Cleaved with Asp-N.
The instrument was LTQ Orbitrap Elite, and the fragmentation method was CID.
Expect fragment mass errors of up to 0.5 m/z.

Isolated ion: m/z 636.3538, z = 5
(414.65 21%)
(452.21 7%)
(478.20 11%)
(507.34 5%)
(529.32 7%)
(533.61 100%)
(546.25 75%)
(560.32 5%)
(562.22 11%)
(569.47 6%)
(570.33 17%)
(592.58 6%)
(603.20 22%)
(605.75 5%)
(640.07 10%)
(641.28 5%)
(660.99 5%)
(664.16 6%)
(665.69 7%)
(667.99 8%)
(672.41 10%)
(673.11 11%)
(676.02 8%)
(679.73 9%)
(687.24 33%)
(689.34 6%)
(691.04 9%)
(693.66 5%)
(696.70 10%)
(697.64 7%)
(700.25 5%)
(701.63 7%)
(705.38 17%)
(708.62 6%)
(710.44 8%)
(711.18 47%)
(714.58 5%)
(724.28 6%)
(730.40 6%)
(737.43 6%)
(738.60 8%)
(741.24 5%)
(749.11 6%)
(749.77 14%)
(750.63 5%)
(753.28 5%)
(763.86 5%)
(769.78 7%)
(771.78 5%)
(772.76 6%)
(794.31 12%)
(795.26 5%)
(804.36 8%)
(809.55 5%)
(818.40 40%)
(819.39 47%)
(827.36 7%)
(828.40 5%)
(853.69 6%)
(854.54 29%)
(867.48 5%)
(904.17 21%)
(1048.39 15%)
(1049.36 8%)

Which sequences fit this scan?
DNM(+15.99)SKLVEDPQVVAPFLPKLLPGLYHIK [confident, 99%]

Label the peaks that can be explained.
| m/z | ion |
|---|---|
| 546.25 | y14^3 |
| 560.32 | y4 |
| 640.07 | y11^2 |
| 687.24 | b6-H2O or b12^2 |
| 696.70 | y12^2 |
| 705.38 | b6 |
| 711.18 | y19^3 |
| 730.40 | y6 |
| 804.36 | b7 |
| 818.40 | y14^2 |
| 827.36 | y7 |
| 828.40 | y7 isotope |
| 1048.39 | b9 |
| 1049.36 | b9 isotope |